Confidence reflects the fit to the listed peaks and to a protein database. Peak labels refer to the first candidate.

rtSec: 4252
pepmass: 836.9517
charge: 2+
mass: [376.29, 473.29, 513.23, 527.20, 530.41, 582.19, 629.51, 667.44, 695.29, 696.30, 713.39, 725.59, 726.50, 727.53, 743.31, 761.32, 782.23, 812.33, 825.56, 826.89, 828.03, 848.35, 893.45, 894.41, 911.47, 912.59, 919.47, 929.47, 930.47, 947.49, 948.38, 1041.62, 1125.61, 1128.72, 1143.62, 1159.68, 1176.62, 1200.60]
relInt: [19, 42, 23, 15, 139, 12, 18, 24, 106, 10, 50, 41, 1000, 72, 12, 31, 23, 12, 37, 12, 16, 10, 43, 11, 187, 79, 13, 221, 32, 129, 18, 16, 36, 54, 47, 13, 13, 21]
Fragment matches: [(376.29, "y1"), (473.29, "y2"), (530.41, "y3"), (713.39, "y12-H2O^2"), (726.50, "y5"), (727.53, "y5 iso1"), (743.31, "b8-H2O"), (761.32, "b8"), (825.56, "y6"), (848.35, "b9"), (929.47, "b10-H2O"), (947.49, "b10"), (948.38, "b10 iso1"), (1125.61, "b12-H2O"), (1128.72, "y9"), (1143.62, "b12"), (1200.60, "b13")]
Likeliest peptide: SAADSISESVPVGPK(+229.16)
Probability: 0.99
Formula: C69[13C]4H122N17[15N]O26; Theoretical neutral mass: 1671.8882 Da; Matched intensity: 73%; Bonds covered: 7 of 14; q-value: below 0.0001; From protein: Ubiquitin carboxyl-terminal hydrolase 5 (USP5, P45974); Protein positions: 779-793

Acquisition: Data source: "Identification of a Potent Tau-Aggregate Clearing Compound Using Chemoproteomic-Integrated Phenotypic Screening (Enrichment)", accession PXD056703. Sample species: Homo sapiens. Experimental condition: strain: SH-SY5Y; material: cell lysate; extract: streptavidin enrichment of probe-labelled proteins. Proteins were proteolysed with trypsin. Data were collected with CID fragmentation on Orbitrap Fusion Lumos. Expect fragment mass errors of up to 0.5 m/z.